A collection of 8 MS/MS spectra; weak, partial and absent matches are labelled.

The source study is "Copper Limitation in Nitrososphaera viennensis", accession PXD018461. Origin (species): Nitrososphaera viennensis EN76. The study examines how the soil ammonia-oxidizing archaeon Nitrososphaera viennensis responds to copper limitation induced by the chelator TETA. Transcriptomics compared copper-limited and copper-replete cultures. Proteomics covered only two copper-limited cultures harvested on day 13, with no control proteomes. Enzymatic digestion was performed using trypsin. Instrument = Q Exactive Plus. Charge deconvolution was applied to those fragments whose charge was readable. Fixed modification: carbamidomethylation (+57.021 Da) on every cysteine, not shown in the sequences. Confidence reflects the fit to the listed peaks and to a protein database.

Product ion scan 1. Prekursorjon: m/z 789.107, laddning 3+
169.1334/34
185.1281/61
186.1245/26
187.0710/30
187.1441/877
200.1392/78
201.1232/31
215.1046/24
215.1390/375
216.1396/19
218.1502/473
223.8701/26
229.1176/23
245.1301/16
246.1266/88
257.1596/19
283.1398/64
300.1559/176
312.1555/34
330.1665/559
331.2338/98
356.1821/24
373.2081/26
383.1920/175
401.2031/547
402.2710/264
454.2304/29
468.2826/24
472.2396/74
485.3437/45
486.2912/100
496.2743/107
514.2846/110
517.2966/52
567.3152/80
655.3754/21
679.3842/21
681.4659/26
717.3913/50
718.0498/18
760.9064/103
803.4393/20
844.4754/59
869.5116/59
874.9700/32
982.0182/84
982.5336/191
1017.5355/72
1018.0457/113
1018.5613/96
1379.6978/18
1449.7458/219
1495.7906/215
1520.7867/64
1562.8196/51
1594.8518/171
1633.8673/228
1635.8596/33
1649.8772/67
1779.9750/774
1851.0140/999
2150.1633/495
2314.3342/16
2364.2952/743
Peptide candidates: {"TLDALAGKVPRPWDEVVDAIAK via the M+1 peak": "90%"}
Molecular formula: C107H174N28O32
Calculated monoisotopic mass: 2363.2849 Da
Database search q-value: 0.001
From protein: Glutamyl-tRNA(Gln) amidotransferase subunit E (gatE, A0A060HG15)
Peak identities: 218.1502 [y2+]; 331.2338 [y3+]; 402.2710 [y4+]; 517.2966 [y5+]; 844.4754 [y8+]; 1495.7906 [y13+]; 1594.8518 [y14+]; 1779.9750 [y16+]; 1851.0140 [y17+]; 2150.1633 [y20+]; 717.3913 [y20+++]; 215.1390 [b2+]; 330.1665 [b3+]; 401.2031 [b4+]; 514.2846 [b5+]; 869.5116 [b9+]; 1649.8772 [b15+]; 874.9700 [b16++]; 982.0182 [b18++]; 1017.5355 [b19++]; 200.1392 [y2-H2O+]; 201.1232 [y2-NH3+]; 312.1555 [b3-H2O+]; 383.1920 [b4-H2O+]; 496.2743 [b5-H2O+]; 567.3152 [b6-H2O+]; 187.1441 [a2+]; 373.2081 [a4+]; 486.2912 [a5+]; 2364.2952 [precursor+]; 185.1281 [int AL]; 186.1245 [int GK]; 187.0710 [int DA]; 215.1046 [int VD]; 229.1176 [int LD]; 257.1596 [int AGK]; 300.1559 [int LDA]; 1018.0457 [b19++ iso1]

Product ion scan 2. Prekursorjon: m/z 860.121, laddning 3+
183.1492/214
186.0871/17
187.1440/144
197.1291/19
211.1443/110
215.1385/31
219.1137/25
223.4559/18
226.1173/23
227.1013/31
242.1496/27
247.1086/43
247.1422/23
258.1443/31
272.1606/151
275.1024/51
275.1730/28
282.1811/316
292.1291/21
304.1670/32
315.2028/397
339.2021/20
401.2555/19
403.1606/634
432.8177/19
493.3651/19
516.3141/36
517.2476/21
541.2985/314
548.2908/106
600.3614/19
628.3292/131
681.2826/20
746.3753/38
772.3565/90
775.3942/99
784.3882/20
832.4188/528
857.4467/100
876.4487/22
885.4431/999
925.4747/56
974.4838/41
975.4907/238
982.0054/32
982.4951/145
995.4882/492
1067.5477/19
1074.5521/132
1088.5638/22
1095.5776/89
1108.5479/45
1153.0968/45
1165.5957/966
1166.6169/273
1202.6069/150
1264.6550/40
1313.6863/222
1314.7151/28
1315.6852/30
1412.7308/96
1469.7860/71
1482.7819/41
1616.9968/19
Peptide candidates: {"RAQEETGLPIAFVGIYGFSPEPAK via the M+1 peak": "99%"}
Molecular formula: C119H181N29O35
Calculated monoisotopic mass: 2576.3275 Da
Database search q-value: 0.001
From protein: Putative haloacid dehalogenase domain protein hydrolase (NVIE_023550, A0A060HN64)
Peak identities: 315.2028 [y3+]; 541.2985 [y5+]; 628.3292 [y6+]; 775.3942 [y7+]; 832.4188 [y8+]; 995.4882 [y9+]; 1165.5957 [y11+]; 1264.6550 [y12+]; 1482.7819 [y14+]; 772.3565 [b7+]; 885.4431 [b8+]; 982.4951 [b9+]; 1095.5776 [b10+]; 548.2908 [b10++]; 1166.6169 [b11+]; 1313.6863 [b12+]; 1412.7308 [b13+]; 1469.7860 [b14+]; 1067.5477 [b20++]; 1202.6069 [y23-NH3++]; 857.4467 [a8+]; 183.1492 [int LP-CO]; 211.1443 [int LP]; 219.1137 [int AF]; 227.1013 [int PE]; 247.1422 [int FV]; 272.1606 [int TGL]; 282.1811 [int PIA]; 292.1291 [int GFS]; 304.1670 [int FVG]

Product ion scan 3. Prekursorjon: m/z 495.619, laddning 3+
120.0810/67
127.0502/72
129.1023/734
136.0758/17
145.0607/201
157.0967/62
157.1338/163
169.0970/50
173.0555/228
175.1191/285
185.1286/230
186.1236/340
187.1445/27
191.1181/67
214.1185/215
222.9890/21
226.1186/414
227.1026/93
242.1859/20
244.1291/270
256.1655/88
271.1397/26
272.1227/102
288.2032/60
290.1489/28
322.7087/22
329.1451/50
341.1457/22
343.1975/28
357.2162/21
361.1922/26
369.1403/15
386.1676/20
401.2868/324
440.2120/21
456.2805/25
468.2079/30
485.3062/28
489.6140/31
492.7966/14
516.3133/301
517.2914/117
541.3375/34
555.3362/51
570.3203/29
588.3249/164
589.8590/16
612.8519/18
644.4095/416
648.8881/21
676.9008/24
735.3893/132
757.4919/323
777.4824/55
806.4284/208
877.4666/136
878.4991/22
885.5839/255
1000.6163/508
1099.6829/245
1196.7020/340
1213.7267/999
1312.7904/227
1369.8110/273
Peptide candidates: {"N[Deamidated]GVNVDKLKDLIR": "90%"}
Molecular formula: C64H113N19O21
Calculated monoisotopic mass: 1483.8358 Da
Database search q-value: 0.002
From protein: Ferritin, Dps family protein (dps3, A0A060HM71)
Peak identities: 175.1191 [y1+]; 288.2032 [y2+]; 401.2868 [y3+]; 516.3133 [y4+]; 644.4095 [y5+]; 322.7087 [y5++]; 757.4919 [y6+]; 885.5839 [y7+]; 1000.6163 [y8+]; 1099.6829 [y9+]; 1213.7267 [y10+]; 1312.7904 [y11+]; 1369.8110 [y12+]; 173.0555 [b2+]; 272.1227 [b3+]; 386.1676 [b4+]; 541.3375 [y9-H2O++]; 1196.7020 [y10-NH3+]; 676.9008 [y12-NH3++]; 369.1403 [b4-NH3+]; 468.2079 [b5-NH3+]; 145.0607 [a2+]; 244.1291 [a3+]; 489.6140 [precursor-H2O+++]; 129.1023 [int GV-CO]; 157.0967 [int GV]; 186.1236 [int VN-CO]; 214.1185 [int VN]; 242.1859 [int KL]; 271.1397 [int GVN]; 329.1451 [int NVD]; 343.1975 [int VDK]; 357.2162 [int DKL]; 456.2805 [int VDKL]; 485.3062 [int DKLK]

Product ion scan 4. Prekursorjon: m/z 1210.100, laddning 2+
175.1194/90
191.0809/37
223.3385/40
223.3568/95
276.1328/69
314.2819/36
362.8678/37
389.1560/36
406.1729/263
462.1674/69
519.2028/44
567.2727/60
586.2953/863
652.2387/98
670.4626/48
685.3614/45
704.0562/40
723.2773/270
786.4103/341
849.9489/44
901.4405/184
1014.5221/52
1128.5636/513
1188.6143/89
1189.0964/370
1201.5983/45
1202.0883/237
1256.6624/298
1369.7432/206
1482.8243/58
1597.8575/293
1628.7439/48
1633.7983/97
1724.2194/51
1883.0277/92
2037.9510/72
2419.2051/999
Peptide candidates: {"[Carbamyl]-FQSMDAVDILKNIDTVPENAR": "90%"}
Molecular formula: C103H167N29O36S
Calculated monoisotopic mass: 2418.1849 Da
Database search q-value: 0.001
From protein: Superoxide dismutase (sodA, A0A060HP82)
Peak identities: 175.1194 [y1+]; 586.2953 [y5+]; 685.3614 [y6+]; 786.4103 [y7+]; 901.4405 [y8+]; 1014.5221 [y9+]; 1128.5636 [y10+]; 1256.6624 [y11+]; 1369.7432 [y12+]; 1482.8243 [y13+]; 1597.8575 [y14+]; 191.0809 [b1+]; 406.1729 [b3+]; 652.2387 [b5+]; 723.2773 [b6+]; 1633.7983 [b14+]; 519.2028 [b4-H2O+]; 1201.5983 [precursor-NH3++]; 2419.2051 [precursor+]; 462.1674 [int QSMD]

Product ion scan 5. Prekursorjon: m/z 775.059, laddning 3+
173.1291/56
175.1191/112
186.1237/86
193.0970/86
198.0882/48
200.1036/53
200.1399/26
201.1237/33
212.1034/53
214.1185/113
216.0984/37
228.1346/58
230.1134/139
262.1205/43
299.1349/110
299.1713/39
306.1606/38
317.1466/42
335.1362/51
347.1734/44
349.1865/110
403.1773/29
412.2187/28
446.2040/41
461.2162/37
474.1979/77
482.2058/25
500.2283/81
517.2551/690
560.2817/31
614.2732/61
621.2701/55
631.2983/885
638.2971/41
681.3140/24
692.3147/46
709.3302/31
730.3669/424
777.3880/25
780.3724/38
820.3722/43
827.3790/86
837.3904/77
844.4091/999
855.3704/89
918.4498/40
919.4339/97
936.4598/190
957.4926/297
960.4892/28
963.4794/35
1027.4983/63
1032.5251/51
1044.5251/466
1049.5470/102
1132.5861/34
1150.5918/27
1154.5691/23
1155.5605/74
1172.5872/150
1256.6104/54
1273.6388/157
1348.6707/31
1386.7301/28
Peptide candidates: {"GVGYNFAQVLTQSLNVNPNMR via the M+1 peak": "99%"}
Molecular formula: C101H160N30O31S
Calculated monoisotopic mass: 2321.1586 Da
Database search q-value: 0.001
From protein: Small ribosomal subunit protein uS13 (rps13p, A0A060HPB0)
Peak identities: 175.1191 [y1+]; 306.1606 [y2+]; 517.2551 [y4+]; 631.2983 [y5+]; 730.3669 [y6+]; 844.4091 [y7+]; 957.4926 [y8+]; 1044.5251 [y9+]; 1172.5872 [y10+]; 1273.6388 [y11+]; 1386.7301 [y12+]; 214.1185 [b3+]; 638.2971 [b6+]; 709.3302 [b7+]; 837.3904 [b8+]; 936.4598 [b9+]; 1049.5470 [b10+]; 1150.5918 [b11+]; 403.1773 [y3-NH3+]; 500.2283 [y4-NH3+]; 614.2732 [y5-NH3+]; 827.3790 [y7-NH3+]; 1027.4983 [y9-NH3+]; 1154.5691 [y10-H2O+]; 1155.5605 [y10-NH3+]; 1256.6104 [y11-NH3+]; 474.1979 [b5-NH3+]; 621.2701 [b6-NH3+]; 820.3722 [b8-NH3+]; 918.4498 [b9-H2O+]; 919.4339 [b9-NH3+]; 1032.5251 [b10-NH3+]; 1132.5861 [b11-H2O+]; 186.1237 [a3+]; 173.1291 [int SL-CO]; 198.0882 [int QS-H2O]; 200.1036 [int AQ]; 200.1399 [int QV-CO]; 201.1237 [int SL]; 212.1034 [int NP]; 216.0984 [int QS]; 228.1346 [int QV]; 230.1134 [int TQ]; 262.1205 [int NF]; 299.1349 [int TQS-H2O]; 299.1713 [int AQV]; 317.1466 [int TQS]; 335.1362 [int GYN]; 347.1734 [int FAQ]; 461.2162 [int NFAQ]; 482.2058 [int GYNF]

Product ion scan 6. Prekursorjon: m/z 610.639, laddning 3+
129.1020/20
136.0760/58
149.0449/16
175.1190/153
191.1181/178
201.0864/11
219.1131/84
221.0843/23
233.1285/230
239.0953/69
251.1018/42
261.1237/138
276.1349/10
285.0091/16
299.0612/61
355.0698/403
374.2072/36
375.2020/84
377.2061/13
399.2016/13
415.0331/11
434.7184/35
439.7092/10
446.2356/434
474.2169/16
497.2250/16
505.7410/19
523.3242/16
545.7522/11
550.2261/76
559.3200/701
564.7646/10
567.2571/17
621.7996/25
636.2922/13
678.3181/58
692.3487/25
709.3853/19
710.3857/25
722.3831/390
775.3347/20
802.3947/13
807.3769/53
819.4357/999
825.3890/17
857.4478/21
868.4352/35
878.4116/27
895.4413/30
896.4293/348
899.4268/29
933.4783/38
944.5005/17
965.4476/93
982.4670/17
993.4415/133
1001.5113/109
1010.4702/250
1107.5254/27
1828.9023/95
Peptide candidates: {"DYRDKFANPYLAAER via the M+1 peak": "99%"}
Molecular formula: C82H121N23O25
Calculated monoisotopic mass: 1827.8904 Da
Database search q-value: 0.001
From protein: Acetyl-CoA/ propionyl-CoA carboxylase, carboxyltransferase subunit (accB, A0A060HG54)
Peak identities: 175.1190 [y1+]; 375.2020 [y3+]; 446.2356 [y4+]; 559.3200 [y5+]; 722.3831 [y6+]; 819.4357 [y7+]; 933.4783 [y8+]; 857.4478 [y14++]; 550.2261 [b4+]; 678.3181 [b5+]; 825.3890 [b6+]; 896.4293 [b7+]; 1010.4702 [b8+]; 505.7410 [b8++]; 1107.5254 [b9+]; 807.3769 [b6-H2O+]; 878.4116 [b7-H2O+]; 439.7092 [b7-H2O++]; 993.4415 [b8-NH3+]; 497.2250 [b8-NH3++]; 545.7522 [b9-NH3++]; 251.1018 [a2+]; 868.4352 [a7+]; 1828.9023 [precursor+]; 191.1181 [int FA-CO]; 201.0864 [int AE]; 219.1131 [int FA]; 233.1285 [int PY-CO]; 261.1237 [int PY]; 374.2072 [int PYL]; 136.0760 [imm(Y)]

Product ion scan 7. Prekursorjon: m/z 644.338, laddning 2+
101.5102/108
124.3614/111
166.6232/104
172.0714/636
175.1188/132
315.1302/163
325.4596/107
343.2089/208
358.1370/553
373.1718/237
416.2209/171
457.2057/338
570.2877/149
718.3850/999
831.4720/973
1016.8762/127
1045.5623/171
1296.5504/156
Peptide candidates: {"[Carbamyl]-AGADVIFVEAPR": "90%"}
Molecular formula: C57H90N16O18
Calculated monoisotopic mass: 1286.6619 Da
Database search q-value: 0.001
From protein: Putative isocitrate lyase /carboxyphosphonoenolpyruvate phosphonomutase (NVIE_004460, A0A060HM36)
Peak identities: 175.1188 [y1+]; 343.2089 [y3+]; 718.3850 [y6+]; 831.4720 [y7+]; 1045.5623 [y9+]; 172.0714 [b2+]; 358.1370 [b4+]; 457.2057 [b5+]; 570.2877 [b6+]

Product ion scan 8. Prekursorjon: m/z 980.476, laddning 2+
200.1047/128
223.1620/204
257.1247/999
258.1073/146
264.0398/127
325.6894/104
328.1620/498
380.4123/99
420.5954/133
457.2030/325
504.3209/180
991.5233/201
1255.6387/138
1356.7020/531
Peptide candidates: {"[Carbamyl]-GVGAEFTTYYYYTILR": "40%"}
Peak identities: 991.5233 [y7+]; 1255.6387 [y9+]; 1356.7020 [y10+]; 200.1047 [b2+]; 257.1247 [b3+]; 328.1620 [b4+]; 457.2030 [b5+]; 258.1073 [int GAE]